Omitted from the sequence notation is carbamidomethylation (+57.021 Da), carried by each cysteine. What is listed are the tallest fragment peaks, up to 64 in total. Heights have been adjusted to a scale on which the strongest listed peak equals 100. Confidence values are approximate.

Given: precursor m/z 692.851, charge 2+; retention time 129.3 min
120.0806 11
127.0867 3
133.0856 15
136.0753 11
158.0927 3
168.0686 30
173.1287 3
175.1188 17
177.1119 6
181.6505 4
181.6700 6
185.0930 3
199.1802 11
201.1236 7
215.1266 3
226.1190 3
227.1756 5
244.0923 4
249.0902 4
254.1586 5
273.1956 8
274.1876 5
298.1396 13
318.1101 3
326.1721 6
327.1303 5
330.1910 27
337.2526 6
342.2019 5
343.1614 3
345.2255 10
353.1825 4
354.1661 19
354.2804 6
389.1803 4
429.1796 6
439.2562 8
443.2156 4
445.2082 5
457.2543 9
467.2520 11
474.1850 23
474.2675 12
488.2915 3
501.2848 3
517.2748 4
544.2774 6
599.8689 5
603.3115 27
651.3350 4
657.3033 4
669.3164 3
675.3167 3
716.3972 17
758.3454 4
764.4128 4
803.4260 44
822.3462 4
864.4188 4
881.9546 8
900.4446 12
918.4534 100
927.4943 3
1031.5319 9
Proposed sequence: (-17.03)-QELIDSLEEAVR, 99%
Elemental formula: C59H97N15O23; Theoretical neutral mass: 1383.6882 Da; Bonds covered: 9 of 11; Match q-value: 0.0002; Taxon: Mycobacterium tuberculosis; Order not shown by the fragments: Q1-L3
Explained peaks:
120.0806 11 n/a
127.0867 3 n/a
133.0856 15 n/a
136.0753 11 n/a
158.0927 3 y1-NH3
168.0686 30 n/a
173.1287 3 int(SL-CO)
175.1188 17 y1
177.1119 6 n/a
181.6505 4 n/a
181.6700 6 n/a
185.0930 3 n/a
199.1802 11 int(LI-CO)
201.1236 7 int(SL)
215.1266 3 n/a
226.1190 3 n/a
227.1756 5 int(LI)
244.0923 4 n/a
249.0902 4 n/a
254.1586 5 n/a
273.1956 8 n/a
274.1876 5 y2
298.1396 13 n/a
318.1101 3 n/a
326.1721 6 a3
327.1303 5 n/a
330.1910 27 n/a
337.2526 6 n/a
342.2019 5 int(LID)
343.1614 3 n/a
345.2255 10 y3
353.1825 4 n/a
354.1661 19 b3
354.2804 6 n/a
389.1803 4 n/a
429.1796 6 n/a
439.2562 8 a4
443.2156 4 int(LEEA)
445.2082 5 n/a
457.2543 9 n/a
467.2520 11 b4
474.1850 23 n/a
474.2675 12 y4
488.2915 3 n/a
501.2848 3 n/a
517.2748 4 n/a
544.2774 6 n/a
599.8689 5 n/a
603.3115 27 y5
651.3350 4 n/a
657.3033 4 n/a
669.3164 3 b6
675.3167 3 n/a
716.3972 17 y6
758.3454 4 n/a
764.4128 4 n/a
803.4260 44 y7
822.3462 4 n/a
864.4188 4 n/a
881.9546 8 n/a
900.4446 12 y8-H2O
918.4534 100 y8
927.4943 3 n/a
1031.5319 9 y9

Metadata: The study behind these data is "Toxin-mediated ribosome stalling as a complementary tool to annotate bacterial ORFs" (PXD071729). Organism of origin: Mycobacterium tuberculosis H37Rv. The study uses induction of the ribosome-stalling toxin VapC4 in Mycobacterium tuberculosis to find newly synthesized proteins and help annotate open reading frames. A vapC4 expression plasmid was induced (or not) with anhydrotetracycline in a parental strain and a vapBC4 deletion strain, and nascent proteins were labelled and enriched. The proteins were cleaved with trypsin. Data were collected on Orbitrap Eclipse.